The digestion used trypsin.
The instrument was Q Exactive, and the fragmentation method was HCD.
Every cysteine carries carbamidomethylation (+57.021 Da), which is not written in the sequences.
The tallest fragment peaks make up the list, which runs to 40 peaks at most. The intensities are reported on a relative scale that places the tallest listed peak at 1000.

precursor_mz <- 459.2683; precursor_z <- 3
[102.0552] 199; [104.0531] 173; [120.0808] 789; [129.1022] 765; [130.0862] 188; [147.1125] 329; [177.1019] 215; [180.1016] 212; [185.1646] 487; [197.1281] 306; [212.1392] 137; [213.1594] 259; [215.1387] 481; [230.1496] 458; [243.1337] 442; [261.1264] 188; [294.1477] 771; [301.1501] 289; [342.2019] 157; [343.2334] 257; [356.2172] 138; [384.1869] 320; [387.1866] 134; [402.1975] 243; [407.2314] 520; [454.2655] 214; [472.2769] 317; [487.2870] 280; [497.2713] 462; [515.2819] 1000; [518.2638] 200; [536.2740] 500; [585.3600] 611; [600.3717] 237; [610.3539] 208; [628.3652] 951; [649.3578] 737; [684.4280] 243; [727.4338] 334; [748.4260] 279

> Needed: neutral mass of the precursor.
The value is 1374.783 Da, the product of (m/z − 1.00728) and 3.

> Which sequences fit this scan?
KGDTILVLEIM[+15.9949]K
Confidence: 0.99

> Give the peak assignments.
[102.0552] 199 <imm(E)>; [104.0531] 173 <imm(M)>; [120.0808] 789 <?>; [129.1022] 765 <y1-H2O>; [130.0862] 188 <y1-NH3>; [147.1125] 329 <y1>; [177.1019] 215 <?>; [180.1016] 212 <?>; [185.1646] 487 <internal LV-CO>; [197.1281] 306 <internal TI-H2O>; [212.1392] 137 <?>; [213.1594] 259 <internal LV>; [215.1387] 481 <internal TI>; [230.1496] 458 <y2-CH4SO>; [243.1337] 442 <internal LE>; [261.1264] 188 <internal IM[+15.9949]>; [294.1477] 771 <y2>; [301.1501] 289 <b3>; [342.2019] 157 <internal VLE>; [343.2334] 257 <y3-CH4SO>; [356.2172] 138 <internal LEI>; [384.1869] 320 <b4-H2O>; [387.1866] 134 <internal GDTI>; [402.1975] 243 <b4>; [407.2314] 520 <y3>; [454.2655] 214 <?>; [472.2769] 317 <y4-CH4SO>; [487.2870] 280 <a5>; [497.2713] 462 <b5-H2O>; [515.2819] 1000 <b5>; [518.2638] 200 <y4-H2O>; [536.2740] 500 <y4>; [585.3600] 611 <y5-CH4SO>; [600.3717] 237 <a6>; [610.3539] 208 <b6-H2O>; [628.3652] 951 <b6>; [649.3578] 737 <y5>; [684.4280] 243 <y6-CH4SO>; [727.4338] 334 <b7>; [748.4260] 279 <y6>

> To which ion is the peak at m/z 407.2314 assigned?
mz=407.2314; ion=y3; description=the last 3 residues (IMK), charge 1+

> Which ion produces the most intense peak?
Assignment for m/z 515.2819: b5, i.e. the first 5 residues (KGDTI), charge 1+.

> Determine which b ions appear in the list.
b3, b4, b5, b6 and b7.